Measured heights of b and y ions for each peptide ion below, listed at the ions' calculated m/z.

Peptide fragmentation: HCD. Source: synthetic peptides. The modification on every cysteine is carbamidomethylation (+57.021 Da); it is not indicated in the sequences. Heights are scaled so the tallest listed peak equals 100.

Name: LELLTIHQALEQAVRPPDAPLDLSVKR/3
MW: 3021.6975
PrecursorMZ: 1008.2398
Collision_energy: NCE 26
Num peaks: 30
175.119 25 y1
243.134 19 b2
356.218 30 b3
469.302 6 b4
570.350 12 b5
602.398 27 y5
654.370 8 y12(2+)
683.434 7 b6
732.420 16 y13(2+)
781.954 4 y14(2+)
817.473 7 y15(2+)
820.493 16 b7
858.494 23 b15(2+)
881.502 16 y16(2+)
946.023 10 y17(2+)
948.551 10 b8
998.599 34 y9
1002.565 74 y18(2+)
1013.060 40 b18(2+)
1019.588 6 b9
1038.084 28 y19(2+)
1102.113 34 y20(2+)
1170.643 100 y21(2+)
1211.160 19 b22(2+)
1227.185 22 y22(2+)
1261.715 4 b11
1277.709 33 y23(2+)
1307.732 11 y12
1334.251 7 y24(2+)
1424.800 10 b26(2+)

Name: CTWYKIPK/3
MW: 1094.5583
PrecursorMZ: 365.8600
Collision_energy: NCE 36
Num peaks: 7
147.113 30 y1
244.166 100 y2
262.086 9 b2
357.250 12 y3
448.165 6 b3
485.345 3 y4
648.408 5 y5

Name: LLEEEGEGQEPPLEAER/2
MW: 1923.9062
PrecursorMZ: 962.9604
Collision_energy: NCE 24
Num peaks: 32
175.119 5 y1
227.175 10 b2
304.162 5 y2
356.218 7 b3
375.199 17 y3
485.261 7 b4
504.241 11 y4
614.303 8 b5
617.325 1 y5
656.312 1 y12(2+)
671.325 4 b6
714.378 7 y6
720.834 1 y13(2+)
785.355 3 y14(2+)
800.367 11 b7
811.431 100 y7
849.876 3 y15(2+)
857.389 3 b8
906.418 1 y16(2+)
940.473 23 y8
985.447 10 b9
1068.532 5 y9
1114.490 25 b10
1125.553 24 y10
1211.543 1 b11
1254.596 4 y11
1311.618 15 y12
1421.679 1 b13
1440.660 5 y13
1550.722 1 b14
1569.703 2 y14
1698.745 1 y15

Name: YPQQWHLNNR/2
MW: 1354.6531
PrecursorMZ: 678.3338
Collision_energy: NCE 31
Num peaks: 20
175.119 10 y1
261.123 12 b2
289.162 6 y2
327.178 3 y5(2+)
389.182 9 b3
403.205 20 y3
420.217 1 y6(2+)
484.246 3 y7(2+)
516.289 30 y4
517.241 10 b4
548.276 14 y8(2+)
596.802 100 y9(2+)
653.348 60 y5
703.320 5 b5
839.427 59 y6
953.463 3 b7
967.486 51 y7
1095.544 34 y8
1181.549 1 b9
1192.597 6 y9

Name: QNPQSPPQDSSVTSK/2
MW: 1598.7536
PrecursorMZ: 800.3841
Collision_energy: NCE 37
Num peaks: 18
147.113 6 y1
234.145 13 y2
243.109 19 b2
335.193 17 y3
340.162 12 b3
434.261 5 y4
474.735 9 y9(2+)
521.293 6 y5
523.262 26 y10(2+)
555.252 2 b5
608.325 18 y6
679.333 3 y13(2+)
723.352 11 y7
851.411 6 y8
948.463 36 y9
1045.516 100 y10
1132.548 32 y11
1357.659 13 y13

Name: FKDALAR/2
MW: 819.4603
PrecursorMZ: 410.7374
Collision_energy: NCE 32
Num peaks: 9
175.119 17 y1
246.156 3 y2
276.171 7 b2
337.203 20 y6(2+)
359.240 5 y3
391.198 3 b3
430.277 30 y4
545.304 100 y5
673.399 12 y6

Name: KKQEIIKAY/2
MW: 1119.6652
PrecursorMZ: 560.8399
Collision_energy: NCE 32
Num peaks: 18
182.081 57 y1
253.118 41 y2
257.197 27 b2
381.213 47 y3
385.256 7 b3
434.784 34 b7(2+)
470.303 100 b8(2+)
494.297 12 y4
496.792 12 y8(2+)
514.298 13 b4
607.381 6 y5
627.382 37 b5
736.424 7 y6
740.466 91 b6
864.483 21 y7
868.561 21 b7
939.599 8 b8
992.578 10 y8

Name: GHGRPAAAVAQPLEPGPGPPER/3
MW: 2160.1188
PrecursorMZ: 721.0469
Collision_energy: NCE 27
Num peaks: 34
175.119 2 y1
195.088 6 b2
324.172 2 b7(2+)
326.674 12 y6(2+)
355.185 2 y7(2+)
359.691 12 b8(2+)
403.711 27 y8(2+)
409.225 33 b9(2+)
444.744 40 b10(2+)
468.233 5 y9(2+)
498.267 5 y4
508.773 73 b11(2+)
555.289 2 y5
557.299 17 b12(2+)
573.301 38 y11(2+)
576.300 1 b6
613.841 9 b13(2+)
637.330 3 y12(2+)
647.337 3 b7
652.341 6 y6
678.363 22 b14(2+)
709.363 7 y7
718.374 16 b8
806.416 100 y8
817.443 18 b9
888.480 29 b10
935.458 17 y9
1016.538 54 b11
1048.542 9 y10
1145.595 71 y11
1226.675 2 b13
1273.654 4 y12
1344.691 3 y13
1355.718 8 b14

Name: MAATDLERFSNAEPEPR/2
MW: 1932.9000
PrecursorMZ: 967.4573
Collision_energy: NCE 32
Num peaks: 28
175.119 12 y1
203.085 7 b2
272.172 100 y2
274.122 5 b3
375.170 1 b4
401.214 2 y3
490.197 2 b5
498.267 57 y4
601.799 15 y10(2+)
603.281 1 b6
627.310 4 y5
666.321 1 y11(2+)
698.347 4 y6
722.863 54 y12(2+)
780.376 4 y13(2+)
812.390 3 y7
830.900 1 y14(2+)
866.418 3 y15(2+)
888.424 6 b8
899.422 8 y8
901.937 3 y16(2+)
1046.490 11 y9
1122.525 3 b10
1236.568 3 b11
1307.605 3 b12
1436.647 45 b13
1662.743 43 b15
1759.796 1 b16

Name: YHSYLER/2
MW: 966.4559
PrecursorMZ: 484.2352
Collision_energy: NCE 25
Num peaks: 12
175.119 6 y1
301.130 76 b2
304.162 1 y2
388.162 6 b3
402.704 75 y6(2+)
417.246 3 y3
551.225 1 b4
580.309 12 y4
664.309 1 b5
667.341 100 y5
793.352 2 b6
804.400 3 y6

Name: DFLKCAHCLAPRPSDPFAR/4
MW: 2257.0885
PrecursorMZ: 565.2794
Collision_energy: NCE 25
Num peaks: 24
175.119 7 y1
263.103 37 b2
376.187 6 b3
436.708 24 b7(2+)
462.903 10 y12(3+)
490.277 68 y4
490.576 9 b12(3+)
508.589 12 y13(3+)
516.723 18 b8(2+)
521.775 21 y9(2+)
551.938 5 b14(3+)
557.294 43 y10(2+)
573.265 7 b9(2+)
585.612 26 y15(3+)
590.280 89 b15(3+)
608.784 7 b10(2+)
613.836 37 y11(2+)
628.310 61 y16(3+)
666.005 100 y17(3+)
671.654 5 b17(3+)
693.851 55 y12(2+)
762.380 5 y13(2+)
789.389 5 y7
877.914 4 y15(2+)